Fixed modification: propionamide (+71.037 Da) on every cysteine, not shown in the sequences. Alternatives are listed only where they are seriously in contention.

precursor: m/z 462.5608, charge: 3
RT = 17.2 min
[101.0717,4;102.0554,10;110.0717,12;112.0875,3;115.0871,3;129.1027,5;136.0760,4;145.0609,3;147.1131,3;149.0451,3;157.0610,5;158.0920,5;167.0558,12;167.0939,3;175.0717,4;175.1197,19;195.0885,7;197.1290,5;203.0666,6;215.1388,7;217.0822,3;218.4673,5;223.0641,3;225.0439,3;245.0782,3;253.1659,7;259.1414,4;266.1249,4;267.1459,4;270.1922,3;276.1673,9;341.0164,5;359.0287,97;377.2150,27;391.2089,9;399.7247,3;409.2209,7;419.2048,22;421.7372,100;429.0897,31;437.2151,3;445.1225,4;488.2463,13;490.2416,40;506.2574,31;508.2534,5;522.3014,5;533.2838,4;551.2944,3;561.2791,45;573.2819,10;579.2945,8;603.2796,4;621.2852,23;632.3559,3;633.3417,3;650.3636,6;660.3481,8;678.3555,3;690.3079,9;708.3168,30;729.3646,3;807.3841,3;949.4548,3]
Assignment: ELGHAAVSDETTR
P(correct): 0.99
Mods: none
Calculated monoisotopic mass: 1384.6583 Da
Intensity explained: 53%
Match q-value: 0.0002
Order not shown by the fragments: E1-H4
Peak assignments: 561.28 = b6-H2O, 490.24 = b5-H2O, 506.26 = y4, 708.32 = y6, 377.22 = y3, 621.29 = y5, 419.20 = b4-H2O, 175.12 = y1, 488.25 = y4-H2O, 110.07 = Imm-H, 102.06 = a1, 276.17 = y2, 690.31 = y6-H2O, 579.29 = b6, 660.35 = b7-H2O, 215.14 = a2, 409.22 = a4, 195.09 = internal-GH, 203.07 = internal-SD, 650.36 = a7, 508.25 = b5, 158.09 = y1-NH3, 603.28 = y5-H2O, 259.14 = y2-NH3, 175.07 = internal-SD-CO, 266.12 = internal-GHA, 245.08 = internal-DE, 167.09 = internal-GH-CO, 678.36 = b7, 807.38 = y7, 112.09 = Imm-R-NH3, 217.08 = internal-DE-CO, 551.29 = a6, 949.45 = y9, 437.22 = b4

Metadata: The digestion used trypsin. Instrument | Q Exactive.